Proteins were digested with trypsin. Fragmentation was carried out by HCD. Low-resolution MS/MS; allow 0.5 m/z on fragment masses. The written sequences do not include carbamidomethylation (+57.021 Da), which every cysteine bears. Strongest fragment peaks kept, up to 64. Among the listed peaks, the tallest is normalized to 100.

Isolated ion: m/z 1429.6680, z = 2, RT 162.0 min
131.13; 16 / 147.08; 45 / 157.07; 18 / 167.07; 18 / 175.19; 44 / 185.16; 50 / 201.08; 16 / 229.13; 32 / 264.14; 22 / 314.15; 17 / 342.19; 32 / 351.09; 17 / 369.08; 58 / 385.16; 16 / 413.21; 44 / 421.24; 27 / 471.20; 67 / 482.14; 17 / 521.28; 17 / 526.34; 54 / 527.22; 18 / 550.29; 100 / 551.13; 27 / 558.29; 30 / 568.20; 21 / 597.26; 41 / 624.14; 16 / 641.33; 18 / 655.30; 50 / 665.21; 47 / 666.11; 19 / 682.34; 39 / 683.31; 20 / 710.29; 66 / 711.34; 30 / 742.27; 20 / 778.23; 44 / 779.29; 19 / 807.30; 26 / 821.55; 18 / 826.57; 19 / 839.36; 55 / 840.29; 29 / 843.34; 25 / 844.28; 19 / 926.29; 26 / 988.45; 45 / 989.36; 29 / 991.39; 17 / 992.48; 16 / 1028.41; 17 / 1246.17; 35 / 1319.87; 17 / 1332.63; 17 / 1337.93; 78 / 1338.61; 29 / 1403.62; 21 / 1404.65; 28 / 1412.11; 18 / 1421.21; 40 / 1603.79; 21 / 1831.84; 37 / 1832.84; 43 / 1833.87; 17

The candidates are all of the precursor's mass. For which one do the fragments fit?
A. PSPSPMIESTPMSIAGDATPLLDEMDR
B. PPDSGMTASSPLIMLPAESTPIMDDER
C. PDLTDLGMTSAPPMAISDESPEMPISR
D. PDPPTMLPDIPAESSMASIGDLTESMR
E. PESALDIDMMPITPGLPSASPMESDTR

Candidate A. The b and y ion matches total 17 for A, 6 for B, 3 for C, 3 for D and 3 for E.

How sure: 99%
Peak annotations:
mz,ion
157.07,a(2) or y(1)-H2O
167.07,b(2)-H2O
175.19,y(1)
185.16,b(2)
264.14,b(3)-H2O
351.09,b(4)-H2O
369.08,b(4)
421.24,y(3)
550.29,y(4)
551.13,y(4) 13C
597.26,b(6)
665.21,y(5)
666.11,y(5) 13C
682.34,a(7)
710.29,b(7)
711.34,b(7) 13C
778.23,y(6)
779.29,y(6) 13C
839.36,b(8)
840.29,b(8) 13C
926.29,b(9)
988.45,y(8)
989.36,y(8) 13C
1332.63,y(12)
1337.93,y(25)^2
1403.62,y(13)
1603.79,y(15)
1831.84,y(17)
1832.84,y(17) 13C